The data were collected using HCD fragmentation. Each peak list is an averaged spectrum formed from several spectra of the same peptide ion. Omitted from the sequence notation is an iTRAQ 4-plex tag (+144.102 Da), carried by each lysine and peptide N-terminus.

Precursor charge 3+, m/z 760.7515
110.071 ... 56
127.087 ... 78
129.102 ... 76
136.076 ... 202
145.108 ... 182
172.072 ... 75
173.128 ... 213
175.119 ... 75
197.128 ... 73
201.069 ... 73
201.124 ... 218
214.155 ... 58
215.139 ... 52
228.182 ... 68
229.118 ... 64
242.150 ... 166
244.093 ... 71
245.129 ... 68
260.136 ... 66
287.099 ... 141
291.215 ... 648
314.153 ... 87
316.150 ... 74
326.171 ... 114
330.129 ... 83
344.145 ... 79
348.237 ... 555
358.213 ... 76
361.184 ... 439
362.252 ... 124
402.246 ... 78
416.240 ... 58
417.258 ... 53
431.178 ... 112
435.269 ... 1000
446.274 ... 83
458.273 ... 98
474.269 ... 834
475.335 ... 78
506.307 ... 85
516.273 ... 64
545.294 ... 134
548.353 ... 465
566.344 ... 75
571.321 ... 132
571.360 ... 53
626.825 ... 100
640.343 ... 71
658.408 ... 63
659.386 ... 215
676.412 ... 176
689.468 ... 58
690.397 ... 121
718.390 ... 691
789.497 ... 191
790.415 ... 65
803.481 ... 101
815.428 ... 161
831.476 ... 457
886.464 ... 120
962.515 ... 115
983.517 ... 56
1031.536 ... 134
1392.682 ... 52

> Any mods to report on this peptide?
No, none to report.

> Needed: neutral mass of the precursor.
2279.233 Da = 3 × (m/z − 1.00728).

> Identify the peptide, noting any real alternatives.
1. TDLPFLMSIDDVLQISGK - 99%

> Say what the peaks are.
y1+ (291.215); y2+ (348.237); y3+ (435.269); y4+ (548.353); y5+ (676.412); y6+ (789.497); b2+ (361.184); b3+ (474.269); b4+ (571.321); b5+ (718.390); b6+ (831.476); b7+ (962.515); b11+ (1392.682); y3-H2O+ (417.258); y5-H2O+ (658.408); y5-NH3+ (659.386); b8-H2O+ (1031.536); a3+ (446.274); a5+ (690.397); a6+ (803.481); int SI-CO (173.128); int SI (201.124); int LQ-CO (214.155); int DL (229.118); int LQ (242.150); int PF (245.129); int SID (316.150); int DLP (326.171); int DDV (330.129); int IDD (344.145); int LPF (358.213); int SIDD (431.178); tag ion (145.108)

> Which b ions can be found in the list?
b2, b3, b4, b5, b6, b7 and b11.

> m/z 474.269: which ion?
At m/z 474.269 the ion is b3+, which denotes the first 3 residues (TDL), charge 1+.

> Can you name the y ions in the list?
y1, y2, y3, y4, y5 and y6.